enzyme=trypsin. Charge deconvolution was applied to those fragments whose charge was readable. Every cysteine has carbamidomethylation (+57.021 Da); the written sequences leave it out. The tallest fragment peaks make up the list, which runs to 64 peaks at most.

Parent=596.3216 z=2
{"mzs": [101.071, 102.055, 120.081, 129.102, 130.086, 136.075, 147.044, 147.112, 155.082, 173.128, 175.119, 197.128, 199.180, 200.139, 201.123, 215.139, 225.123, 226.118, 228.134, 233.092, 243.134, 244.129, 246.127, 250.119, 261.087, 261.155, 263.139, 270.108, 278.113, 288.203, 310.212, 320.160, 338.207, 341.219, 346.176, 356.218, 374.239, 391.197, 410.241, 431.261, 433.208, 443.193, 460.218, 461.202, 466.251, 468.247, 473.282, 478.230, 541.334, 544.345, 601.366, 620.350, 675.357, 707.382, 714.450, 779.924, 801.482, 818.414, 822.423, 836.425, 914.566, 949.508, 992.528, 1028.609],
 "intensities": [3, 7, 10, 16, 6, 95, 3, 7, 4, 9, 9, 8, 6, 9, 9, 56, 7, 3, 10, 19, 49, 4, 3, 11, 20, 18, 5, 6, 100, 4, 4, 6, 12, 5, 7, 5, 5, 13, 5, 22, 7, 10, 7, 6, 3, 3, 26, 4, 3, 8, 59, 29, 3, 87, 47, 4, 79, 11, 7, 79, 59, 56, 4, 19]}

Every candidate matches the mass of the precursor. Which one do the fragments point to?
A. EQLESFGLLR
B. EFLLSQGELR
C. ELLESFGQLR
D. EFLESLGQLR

Select C (ELLESFGQLR).

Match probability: 99%
Fragment matches: y6 at 707.38; y7 at 836.43; y8 at 949.51; a2 at 215.14; b2 at 243.13; y5 at 620.35; y4 at 473.28; b3-18 at 338.21; y7-18 at 818.41; imm(F) at 120.08; y1 at 175.12; b2-18 at 225.12; a1 at 102.06; b3 at 356.22; y2 at 288.20; y8-18^2 at 466.25; imm(Q) at 101.07